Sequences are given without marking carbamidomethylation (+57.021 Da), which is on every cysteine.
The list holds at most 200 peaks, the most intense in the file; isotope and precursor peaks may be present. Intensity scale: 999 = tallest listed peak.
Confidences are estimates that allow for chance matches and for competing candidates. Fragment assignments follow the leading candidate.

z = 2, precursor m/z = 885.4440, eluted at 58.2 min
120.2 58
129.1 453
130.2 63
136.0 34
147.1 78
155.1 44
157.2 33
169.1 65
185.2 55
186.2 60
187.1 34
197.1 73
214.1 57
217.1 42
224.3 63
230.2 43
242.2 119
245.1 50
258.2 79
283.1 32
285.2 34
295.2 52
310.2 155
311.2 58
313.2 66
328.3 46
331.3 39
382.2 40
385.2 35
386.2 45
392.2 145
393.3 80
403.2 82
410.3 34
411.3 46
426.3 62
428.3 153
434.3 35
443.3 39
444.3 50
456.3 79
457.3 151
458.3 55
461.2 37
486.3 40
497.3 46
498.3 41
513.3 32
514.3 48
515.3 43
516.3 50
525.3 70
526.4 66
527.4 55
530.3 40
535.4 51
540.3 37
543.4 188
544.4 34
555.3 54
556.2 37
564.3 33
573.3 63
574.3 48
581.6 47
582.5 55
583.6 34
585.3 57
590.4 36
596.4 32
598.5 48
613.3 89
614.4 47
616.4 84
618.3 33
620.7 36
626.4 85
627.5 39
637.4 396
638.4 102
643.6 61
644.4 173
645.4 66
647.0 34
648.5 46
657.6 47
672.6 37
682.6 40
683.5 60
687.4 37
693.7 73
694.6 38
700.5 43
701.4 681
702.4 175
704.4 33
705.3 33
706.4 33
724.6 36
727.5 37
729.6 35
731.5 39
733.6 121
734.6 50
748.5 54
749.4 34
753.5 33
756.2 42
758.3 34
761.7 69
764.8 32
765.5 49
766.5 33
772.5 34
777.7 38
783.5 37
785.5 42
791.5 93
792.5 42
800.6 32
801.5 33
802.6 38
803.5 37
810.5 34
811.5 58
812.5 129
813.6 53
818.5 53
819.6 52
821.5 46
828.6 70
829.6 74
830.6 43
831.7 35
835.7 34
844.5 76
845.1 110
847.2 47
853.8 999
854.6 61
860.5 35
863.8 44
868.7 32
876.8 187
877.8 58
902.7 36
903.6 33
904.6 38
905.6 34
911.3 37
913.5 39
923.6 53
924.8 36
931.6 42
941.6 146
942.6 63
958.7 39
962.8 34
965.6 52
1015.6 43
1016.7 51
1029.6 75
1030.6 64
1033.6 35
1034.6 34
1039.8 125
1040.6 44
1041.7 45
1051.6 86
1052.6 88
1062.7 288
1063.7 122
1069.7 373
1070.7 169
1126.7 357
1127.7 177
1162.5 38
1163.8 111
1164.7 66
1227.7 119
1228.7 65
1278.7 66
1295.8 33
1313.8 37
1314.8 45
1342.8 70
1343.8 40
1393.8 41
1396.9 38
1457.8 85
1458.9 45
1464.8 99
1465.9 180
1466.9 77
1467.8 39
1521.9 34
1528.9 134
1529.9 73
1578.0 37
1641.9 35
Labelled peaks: 310.2 y2, 457.3 y3, 701.4 y5, 829.6 y6, 1029.6 y8, 1126.7 y9, 1227.7 y10, 1342.8 y11, 1457.8 y12, 1528.9 y13, 1641.9 y14, 242.2 b2, 313.2 b3, 428.3 b4, 543.4 b5, 644.4 b6, 828.6 b8, 941.6 b9, 1069.7 b10, 1313.8 b12, 129.1 y1-H2O, 683.5 y5-H2O, 224.3 b2-H2O, 411.3 b4-NH3, 626.4 b6-H2O, 810.5 b8-H2O, 923.6 b9-H2O, 1051.6 b10-H2O, 1052.6 b10-NH3, 1295.8 b12-H2O, 616.4 a6, 876.8 parent-H2O(2+), 120.2 immonium F, 458.3 y3 M+1, 544.4 b5 M+1, 645.4 b6 M+1, 702.4 y5 M+1, 830.6 y6 M+1, 1070.7 b10 M+1, 1127.7 y9 M+1, 1228.7 y10 M+1, 1343.8 y11 M+1, 1458.9 y12 M+1, 1529.9 y13 M+1
Candidate: KLADDTPSLQPFM[Oxidation]YK
Estimated confidence: 99%
Other contenders: -
PTMs: oxidation on M13
Chemical formula: C80H124N18O25S
Error: +1.6 ppm
Share of listed intensity explained: 37%
Backbone bonds with an ion: 12 of 14
Organism: Toxoplasma gondii
Observed mass: 1768.873 Da
Stretches of unproven order: P11-F12, Y14-K15

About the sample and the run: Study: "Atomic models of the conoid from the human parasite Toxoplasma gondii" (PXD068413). The material is from Toxoplasma gondii. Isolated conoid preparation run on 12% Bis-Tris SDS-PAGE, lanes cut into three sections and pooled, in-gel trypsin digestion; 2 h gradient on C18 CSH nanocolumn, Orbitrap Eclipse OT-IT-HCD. Proteins were proteolysed with trypsin. The instrument was Orbitrap Eclipse. Expect fragment mass errors of up to 0.5 m/z.